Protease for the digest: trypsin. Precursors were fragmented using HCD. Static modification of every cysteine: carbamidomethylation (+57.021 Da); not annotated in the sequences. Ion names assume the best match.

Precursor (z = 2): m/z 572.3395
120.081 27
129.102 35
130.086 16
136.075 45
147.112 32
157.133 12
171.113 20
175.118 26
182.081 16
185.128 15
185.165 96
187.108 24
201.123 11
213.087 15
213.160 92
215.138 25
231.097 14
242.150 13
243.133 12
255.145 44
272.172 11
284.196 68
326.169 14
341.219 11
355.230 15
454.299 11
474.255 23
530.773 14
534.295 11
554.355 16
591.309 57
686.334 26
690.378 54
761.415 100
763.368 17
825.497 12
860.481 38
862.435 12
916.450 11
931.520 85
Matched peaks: 147.112 [y1+ +K] | 591.309 [y6+] | 690.378 [y7+ +V] | 761.415 [y8+ +A] | 860.481 [y9+ +V] | 931.520 [y10+ +A] | 213.160 [b2+ +VL] | 284.196 [b3+ +A] | 454.299 [b5+ +VA] | 129.102 [y1-H2O+] | 130.086 [y1-NH3+] | 185.165 [a2+] | 157.133 [internal LA-CO] | 171.113 [internal AV] | 185.128 [internal LA] | 242.150 [internal AVA] | 341.219 [internal AVAV]
Possible identities:
1. VLAVAVGTQASK: almost certain
Elemental formula: C50H90N14O16 | Calculated mass: 1142.6659 Da | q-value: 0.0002